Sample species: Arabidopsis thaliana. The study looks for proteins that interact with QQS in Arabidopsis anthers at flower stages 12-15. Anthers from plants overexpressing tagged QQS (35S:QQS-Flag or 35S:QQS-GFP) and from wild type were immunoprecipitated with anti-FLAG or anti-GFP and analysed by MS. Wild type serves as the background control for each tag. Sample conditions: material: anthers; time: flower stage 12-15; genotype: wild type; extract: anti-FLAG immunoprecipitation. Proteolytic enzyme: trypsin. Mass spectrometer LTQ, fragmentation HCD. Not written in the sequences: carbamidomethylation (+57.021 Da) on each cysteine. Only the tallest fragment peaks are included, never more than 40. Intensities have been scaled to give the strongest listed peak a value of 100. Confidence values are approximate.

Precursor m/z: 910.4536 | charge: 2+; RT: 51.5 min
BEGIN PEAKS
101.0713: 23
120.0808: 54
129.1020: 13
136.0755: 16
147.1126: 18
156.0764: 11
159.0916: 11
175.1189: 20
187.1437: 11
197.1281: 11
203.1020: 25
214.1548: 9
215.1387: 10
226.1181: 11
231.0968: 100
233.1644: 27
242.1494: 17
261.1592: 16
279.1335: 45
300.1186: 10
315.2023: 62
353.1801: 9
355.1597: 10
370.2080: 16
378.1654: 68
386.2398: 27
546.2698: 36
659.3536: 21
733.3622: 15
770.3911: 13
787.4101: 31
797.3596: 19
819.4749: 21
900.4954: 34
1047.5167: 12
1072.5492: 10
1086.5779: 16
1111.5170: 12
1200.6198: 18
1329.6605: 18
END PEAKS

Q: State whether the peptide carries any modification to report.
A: The answer is no.

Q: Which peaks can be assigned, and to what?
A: 101.0713: immonium Q | 120.0808: immonium F | 129.1020: y1-18 | 147.1126: y1 | 159.0916: immonium W | 203.1020: a2 | 214.1548: internal IQ-28 | 231.0968: b2 | 233.1644: internal FI-28 | 242.1494: internal IQ | 261.1592: internal FI | 315.2023: y3 | 378.1654: b3 | 386.2398: y4 | 546.2698: y5 | 659.3536: y6 | 770.3911: y7-17 | 787.4101: y7 | 900.4954: y8 | 1086.5779: y9 | 1200.6198: y10 | 1329.6605: y11

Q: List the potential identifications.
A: TEFIENWIQICAPAK, probability 99%

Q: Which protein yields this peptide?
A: Beta carbonic anhydrase 3 (BCA3, Q9ZUC2), residues 168 to 182 (not unique: other genes encoding it, 4).

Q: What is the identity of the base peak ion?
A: At m/z 231.0968 the ion is b2, which denotes the first 2 residues (TE), charge 1+.

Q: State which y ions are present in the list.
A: y1, y3, y4, y5, y6, y7, y8, y9, y10 and y11.

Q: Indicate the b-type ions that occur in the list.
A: b2 and b3.